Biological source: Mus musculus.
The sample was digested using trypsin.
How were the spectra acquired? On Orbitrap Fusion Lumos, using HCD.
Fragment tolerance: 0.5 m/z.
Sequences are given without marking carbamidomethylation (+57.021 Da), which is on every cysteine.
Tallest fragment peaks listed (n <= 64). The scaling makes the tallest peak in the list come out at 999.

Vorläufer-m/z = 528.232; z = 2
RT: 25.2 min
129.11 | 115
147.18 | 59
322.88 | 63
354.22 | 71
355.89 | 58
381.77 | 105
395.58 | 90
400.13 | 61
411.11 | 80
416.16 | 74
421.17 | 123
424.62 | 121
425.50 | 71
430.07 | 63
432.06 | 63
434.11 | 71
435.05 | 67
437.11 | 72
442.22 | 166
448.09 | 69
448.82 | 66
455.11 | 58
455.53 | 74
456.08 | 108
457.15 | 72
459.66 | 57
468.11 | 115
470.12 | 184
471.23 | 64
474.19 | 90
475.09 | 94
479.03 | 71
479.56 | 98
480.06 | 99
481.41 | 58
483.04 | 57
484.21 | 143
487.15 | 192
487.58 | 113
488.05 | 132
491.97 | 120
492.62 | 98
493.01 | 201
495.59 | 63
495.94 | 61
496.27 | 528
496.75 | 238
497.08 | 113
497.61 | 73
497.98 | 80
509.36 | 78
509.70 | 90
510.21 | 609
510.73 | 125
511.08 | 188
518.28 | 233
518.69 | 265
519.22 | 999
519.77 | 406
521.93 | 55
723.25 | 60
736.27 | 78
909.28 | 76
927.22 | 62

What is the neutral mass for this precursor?
Multiplying (m/z − 1.00728) by 2 gives a neutral mass of 1054.449 Da.

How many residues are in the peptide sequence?
Length: 9 residues.

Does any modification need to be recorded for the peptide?
Yes, it has oxidation on M3.

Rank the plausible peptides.
ATM(ox)EHHADK
Match confidence: confident, 99%

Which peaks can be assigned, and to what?
147.18 is y(1); 470.12 is y(4); 736.27 is y(6); 442.22 is y(7)²⁺; 493.01 is y(8)²⁺; 723.25 is b(6); 909.28 is b(8); 129.11 is y(1)-H2O; 421.17 is a(4); 519.22 is precursor-H2O²⁺; 471.23 is y(4) isotope